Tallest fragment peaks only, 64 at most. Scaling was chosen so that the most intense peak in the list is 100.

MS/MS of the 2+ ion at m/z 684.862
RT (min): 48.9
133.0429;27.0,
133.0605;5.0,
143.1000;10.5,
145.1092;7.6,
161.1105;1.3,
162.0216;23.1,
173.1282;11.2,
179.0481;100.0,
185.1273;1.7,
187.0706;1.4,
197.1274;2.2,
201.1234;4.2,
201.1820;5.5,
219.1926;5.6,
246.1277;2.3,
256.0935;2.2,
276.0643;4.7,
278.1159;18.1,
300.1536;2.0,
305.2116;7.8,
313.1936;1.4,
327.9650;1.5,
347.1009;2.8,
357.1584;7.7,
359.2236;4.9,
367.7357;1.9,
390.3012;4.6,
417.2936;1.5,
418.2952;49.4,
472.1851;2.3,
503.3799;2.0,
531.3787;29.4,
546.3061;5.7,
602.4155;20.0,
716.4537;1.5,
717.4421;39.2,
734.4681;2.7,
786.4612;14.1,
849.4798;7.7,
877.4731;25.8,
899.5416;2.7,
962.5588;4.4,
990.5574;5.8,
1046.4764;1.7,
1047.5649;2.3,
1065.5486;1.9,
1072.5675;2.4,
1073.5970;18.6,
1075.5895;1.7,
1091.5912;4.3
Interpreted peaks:
179.0481: y1
278.1159: y2
418.2952: b1
531.3787: b2
602.4155: b3
717.4421: b4
877.4731: b5
990.5574: b6
1073.5970: b7-H2O
390.3012: a1
503.3799: a2
849.4798: a5
962.5588: a6
173.1282: internal-TV-CO
185.1273: internal-LA
187.0706: internal-AD
201.1234: internal-TV
276.0643: internal-DC[Carbamidomethyl]
300.1536: internal-LAD
347.1009: internal-ADC[Carbamidomethyl]
133.0429: imm C(cam)
305.2116: tag ion
Suggested sequence: [iTRAQ8plex]-LLADC[Carbamidomethyl]ITVC[Carbamidomethyl], probability 99%
Modifications: an iTRAQ 8-plex tag on the N-terminus, carbamidomethylation on C5 and carbamidomethylation on C9
Formula: C51[13C]7H101N14[15N]O18S2
Monoisotopic mass: 1367.7096 Da
Explained intensity: 75%
Cleavages seen: 8 of 8
Taxon: Ctenopharyngodon idella
Observed mass: 1367.709 Da
Stretches of unproven order: none

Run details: Species sampled: Ctenopharyngodon idella. The enzyme used for digestion was trypsin. Source instrument: Q Exactive.